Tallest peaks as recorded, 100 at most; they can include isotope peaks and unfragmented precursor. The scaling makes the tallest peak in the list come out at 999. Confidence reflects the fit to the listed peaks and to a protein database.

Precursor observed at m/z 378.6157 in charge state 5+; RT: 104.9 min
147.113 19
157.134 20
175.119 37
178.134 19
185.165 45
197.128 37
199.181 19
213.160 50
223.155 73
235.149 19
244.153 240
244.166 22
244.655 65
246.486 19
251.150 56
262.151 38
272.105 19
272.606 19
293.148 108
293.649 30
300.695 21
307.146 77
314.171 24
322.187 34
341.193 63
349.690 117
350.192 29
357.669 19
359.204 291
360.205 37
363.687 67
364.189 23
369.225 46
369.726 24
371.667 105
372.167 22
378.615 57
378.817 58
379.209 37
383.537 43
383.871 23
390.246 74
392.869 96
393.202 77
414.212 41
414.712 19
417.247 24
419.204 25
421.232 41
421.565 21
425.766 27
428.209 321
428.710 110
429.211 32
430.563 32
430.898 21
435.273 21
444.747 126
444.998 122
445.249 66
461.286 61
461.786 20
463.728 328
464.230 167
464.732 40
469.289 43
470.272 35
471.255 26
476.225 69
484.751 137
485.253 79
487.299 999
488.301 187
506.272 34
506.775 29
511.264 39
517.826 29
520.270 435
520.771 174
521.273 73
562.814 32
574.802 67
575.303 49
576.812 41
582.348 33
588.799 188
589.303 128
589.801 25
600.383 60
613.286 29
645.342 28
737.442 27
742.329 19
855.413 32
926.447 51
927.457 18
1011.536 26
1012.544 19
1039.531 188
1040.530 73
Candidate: IGRFDHEIAIHIPSRK (confident)
Formula: C85H137N27O22
Backbone bonds with an ion: 9 of 15
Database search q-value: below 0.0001
Species: Drosophila melanogaster
Stretches of unproven order: I1-H6, S14-R15
Ions assigned:
y1: 147.113
y3: 390.246
y4: 487.299
y4++: 244.153
y5: 600.383
y5++: 300.695
y6: 737.442
y6++: 369.225
y6+++: 246.486
y7++: 425.766
y8++: 461.286
y9++: 517.826
y10++: 582.348
b6++: 363.687
b7: 855.413
b7++: 428.209
b8++: 484.751
b9: 1039.531
b9++: 520.270
b10++: 576.812
b11++: 645.342
b11+++: 430.563
y4-H2O: 469.289
y4-NH3: 470.272
y4-H2O++: 235.149
b7-H2O++: 419.204
b9-H2O++: 511.264
a9: 1011.536
parent^5: 378.615
internal-IH-CO: 223.155
internal-IH: 251.150
internal-EIA: 314.171
internal-AIH: 322.187
internal-PSR: 341.193
internal-IAIH: 435.273
internal-GRFD: 476.225
y4++ M+1: 244.655
b6++ M+1: 364.189
y6++ M+1: 369.726
parent^5 M+1: 378.817
b7++ M+1: 428.710
b7++ M+2: 429.211
b11+++ M+1: 430.898
y8++ M+1: 461.786
b8++ M+1: 485.253
y4 M+1: 488.301
b9++ M+1: 520.771
b9++ M+2: 521.273
a9 M+1: 1012.544
b9 M+1: 1040.530

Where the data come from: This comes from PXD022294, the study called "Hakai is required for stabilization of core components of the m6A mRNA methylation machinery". Material from Drosophila melanogaster was analysed. The sample: strain: S2R+; material: cells; genotype: control knockdown (lacZ dsRNA). Digested with trypsin. Acquired on Q Exactive Plus with HCD.